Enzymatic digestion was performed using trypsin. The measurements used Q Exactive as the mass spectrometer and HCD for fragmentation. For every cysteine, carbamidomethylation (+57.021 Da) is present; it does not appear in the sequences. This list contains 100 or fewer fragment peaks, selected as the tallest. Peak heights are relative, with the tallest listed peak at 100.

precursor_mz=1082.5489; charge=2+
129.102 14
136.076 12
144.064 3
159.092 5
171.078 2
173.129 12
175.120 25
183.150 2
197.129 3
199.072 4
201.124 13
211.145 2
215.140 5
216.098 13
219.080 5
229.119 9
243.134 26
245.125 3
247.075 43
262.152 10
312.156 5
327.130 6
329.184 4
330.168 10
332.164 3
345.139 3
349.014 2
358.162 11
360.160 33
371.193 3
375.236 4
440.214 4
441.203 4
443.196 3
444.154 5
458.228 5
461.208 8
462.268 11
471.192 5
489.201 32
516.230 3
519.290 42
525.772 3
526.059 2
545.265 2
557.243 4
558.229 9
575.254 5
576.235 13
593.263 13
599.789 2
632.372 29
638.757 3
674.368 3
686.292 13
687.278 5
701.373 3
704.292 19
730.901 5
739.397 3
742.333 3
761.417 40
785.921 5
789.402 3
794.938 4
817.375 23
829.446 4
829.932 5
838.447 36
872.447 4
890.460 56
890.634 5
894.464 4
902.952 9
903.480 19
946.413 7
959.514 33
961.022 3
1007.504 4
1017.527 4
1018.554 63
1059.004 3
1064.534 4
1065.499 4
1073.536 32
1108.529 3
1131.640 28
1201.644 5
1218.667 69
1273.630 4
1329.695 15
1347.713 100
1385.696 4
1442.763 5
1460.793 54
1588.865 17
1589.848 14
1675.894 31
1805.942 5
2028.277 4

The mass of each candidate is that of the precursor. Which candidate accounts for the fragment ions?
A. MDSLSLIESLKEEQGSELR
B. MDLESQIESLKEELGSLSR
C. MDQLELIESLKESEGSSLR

Result: B, MDLESQIESLKEELGSLSR.

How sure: confident, 99%
Ion assignments: 173.129 internal-SL-CO | 175.120 y1 | 201.124 internal-SL | 215.140 internal-LE-CO | 216.098 internal-SQ | 219.080 a2 | 229.119 internal-DL | 243.134 internal-LE | 245.125 y2-NH3 | 247.075 b2 | 262.152 y2 | 312.156 internal-LES-H2O | 327.130 internal-ESQ-H2O | 329.184 internal-SQI | 330.168 internal-LES | 332.164 a3 | 345.139 internal-ESQ | 358.162 internal-DLE | 360.160 b3 | 371.193 internal-QIE | 375.236 y3 | 458.228 internal-LESQ | 461.208 a4 | 462.268 y4 | 471.192 b4-H2O | 489.201 b4 | 519.290 y5 | 558.229 b5-H2O | 576.235 b5 | 632.372 y6 | 674.368 y12 2+ | 704.292 b6 | 730.901 y13 2+ | 761.417 y7 | 785.921 y14-H2O 2+ | 794.938 y14 2+ | 817.375 b7 | 829.446 y15-H2O 2+ | 829.932 y15-NH3 2+ | 838.447 y15 2+ | 872.447 y8-H2O | 890.460 y8 | 894.464 y16-NH3 2+ | 946.413 b8 | 959.514 y17 2+ | 1018.554 y9 | 1073.536 precursor-H2O 2+ | 1131.640 y10 | 1201.644 y11-NH3 | 1218.667 y11 | 1329.695 y12-H2O | 1347.713 y12 | 1460.793 y13 | 1588.865 y14 | 1675.894 y15